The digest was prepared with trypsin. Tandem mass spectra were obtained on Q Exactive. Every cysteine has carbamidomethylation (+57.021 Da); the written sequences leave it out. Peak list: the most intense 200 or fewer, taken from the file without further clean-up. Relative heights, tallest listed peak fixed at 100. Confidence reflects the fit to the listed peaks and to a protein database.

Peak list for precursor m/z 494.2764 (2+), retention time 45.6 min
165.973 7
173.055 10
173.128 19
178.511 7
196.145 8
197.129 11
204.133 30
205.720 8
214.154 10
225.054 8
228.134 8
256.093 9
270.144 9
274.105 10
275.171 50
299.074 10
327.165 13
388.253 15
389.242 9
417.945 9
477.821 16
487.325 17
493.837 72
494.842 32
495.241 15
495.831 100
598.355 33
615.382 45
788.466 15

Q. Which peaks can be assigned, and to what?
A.
b2: 173.055
y2: 204.133
int. VQ: 228.134
b3-H2O: 256.093
b3: 274.105
y3: 275.171
y4: 388.253
y5: 487.325
y6-NH3: 598.355
y6: 615.382

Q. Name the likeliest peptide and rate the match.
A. GDTVQVIAGK (confidence 99%)

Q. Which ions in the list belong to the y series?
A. y2, y3, y4, y5 and y6.

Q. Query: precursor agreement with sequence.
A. m/z (calc) = 494.2771; error = -1.4 ppm.